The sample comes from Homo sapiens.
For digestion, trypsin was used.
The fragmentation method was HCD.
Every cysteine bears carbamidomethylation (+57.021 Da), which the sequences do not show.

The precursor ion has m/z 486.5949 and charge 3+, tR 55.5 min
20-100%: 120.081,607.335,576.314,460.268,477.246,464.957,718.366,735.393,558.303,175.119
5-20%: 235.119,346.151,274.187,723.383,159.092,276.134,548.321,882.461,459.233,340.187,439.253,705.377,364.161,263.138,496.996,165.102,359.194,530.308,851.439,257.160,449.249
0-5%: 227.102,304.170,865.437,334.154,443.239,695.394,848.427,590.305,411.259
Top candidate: HPEIVFQFWVR
Match probability: 99%
Modified residues: none
Formula: C72H100N18O15
Theoretical neutral mass: 1456.7616 Da
Organism: Homo sapiens
Order taken from the database: H1-P2
Peak annotations: y1 = 175.119, y2 = 274.187, y3 = 460.268, y4 = 607.335, y4++ = 304.170, y5 = 735.393, y6 = 882.461, b2 = 235.119, b3 = 364.161, b4 = 477.246, b5 = 576.314, b6 = 723.383, b7 = 851.439, y2-NH3 = 257.160, y3-NH3 = 443.239, y4-NH3 = 590.305, y5-NH3 = 718.366, y6-NH3 = 865.437, b3-H2O = 346.151, b4-H2O = 459.233, b5-H2O = 558.303, b6-H2O = 705.377, a4 = 449.249, a5 = 548.321, int PE = 227.102, int FQ = 276.134, int FW = 334.154, int PEI = 340.187, int PEIV = 439.253, imm F = 120.081, imm W = 159.092